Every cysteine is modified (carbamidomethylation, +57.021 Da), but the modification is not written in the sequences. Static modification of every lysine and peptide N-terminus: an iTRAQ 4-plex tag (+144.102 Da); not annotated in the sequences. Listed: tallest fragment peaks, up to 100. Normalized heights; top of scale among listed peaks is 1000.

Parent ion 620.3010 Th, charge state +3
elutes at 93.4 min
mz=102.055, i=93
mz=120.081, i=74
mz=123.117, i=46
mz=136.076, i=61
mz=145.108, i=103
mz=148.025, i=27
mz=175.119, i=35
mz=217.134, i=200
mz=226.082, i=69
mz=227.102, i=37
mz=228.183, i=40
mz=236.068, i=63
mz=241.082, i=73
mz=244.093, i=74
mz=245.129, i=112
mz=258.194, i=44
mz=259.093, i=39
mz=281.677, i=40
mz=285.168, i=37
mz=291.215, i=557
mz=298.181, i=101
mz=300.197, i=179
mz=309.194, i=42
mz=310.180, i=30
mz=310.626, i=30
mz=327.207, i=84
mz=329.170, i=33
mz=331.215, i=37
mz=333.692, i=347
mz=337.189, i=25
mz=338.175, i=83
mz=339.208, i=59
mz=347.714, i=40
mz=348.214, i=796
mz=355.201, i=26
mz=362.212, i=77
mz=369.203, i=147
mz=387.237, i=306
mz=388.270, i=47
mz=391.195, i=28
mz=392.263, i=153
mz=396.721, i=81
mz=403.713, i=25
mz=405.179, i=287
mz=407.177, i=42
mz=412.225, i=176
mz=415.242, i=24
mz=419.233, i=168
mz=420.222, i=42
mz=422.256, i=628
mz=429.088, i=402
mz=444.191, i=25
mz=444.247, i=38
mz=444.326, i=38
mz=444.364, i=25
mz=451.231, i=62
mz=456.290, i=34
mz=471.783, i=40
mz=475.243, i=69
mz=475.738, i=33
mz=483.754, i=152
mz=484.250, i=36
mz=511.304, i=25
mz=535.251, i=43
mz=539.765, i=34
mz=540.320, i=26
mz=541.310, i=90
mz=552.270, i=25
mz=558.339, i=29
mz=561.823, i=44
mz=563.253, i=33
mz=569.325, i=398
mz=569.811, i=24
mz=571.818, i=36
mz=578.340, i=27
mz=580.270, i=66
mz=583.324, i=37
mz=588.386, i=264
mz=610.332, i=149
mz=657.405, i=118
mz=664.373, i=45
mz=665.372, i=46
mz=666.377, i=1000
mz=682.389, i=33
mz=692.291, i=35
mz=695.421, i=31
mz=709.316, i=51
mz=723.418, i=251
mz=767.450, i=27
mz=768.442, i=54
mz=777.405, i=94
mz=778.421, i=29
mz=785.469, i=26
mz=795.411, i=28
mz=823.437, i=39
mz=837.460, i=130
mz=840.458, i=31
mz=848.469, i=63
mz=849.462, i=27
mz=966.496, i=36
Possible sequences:
  IEPGS[Phospho]LNEEPFMK (0.99)
Modifications: phosphorylation on S5; Monoisotopic mass: 1857.8827 Da; Backbone bonds with an ion: 7 of 12; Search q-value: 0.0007; Precursor neutral mass: 1857.881 Da
What each peak is: immonium E = 102.06; immonium F = 120.08; tag ion = 145.11; internal PF-CO = 217.13; internal NE-H2O = 226.08; internal EP = 227.10; internal EE-H2O = 241.08; internal NE = 244.09; internal PF = 245.13; b1+ = 258.19; internal EE = 259.09; y3++ = 285.17; y1+ = 291.22; y4++ = 333.69; b2+ = 387.24; y2+ = 422.26; a3+ = 456.29; b4+ = 541.31; y3+ = 569.33; b5-H3PO4+ = 610.33; y4+ = 666.38; b6-H3PO4+ = 723.42; y5-H2O+ = 777.41; b7-H3PO4+ = 837.46; b8-H3PO4+ = 966.50

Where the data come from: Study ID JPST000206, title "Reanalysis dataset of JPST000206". The specimen is from Homo sapiens. The sample: strain: HCT116; material: cells; extract: IMAC phosphopeptide enrichment; itraq mix: metastatic clone (116, 117) and non-metastatic parent clone (114, 115). The proteins underwent trypsin digestion. Instrument of acquisition: LTQ Orbitrap Velos.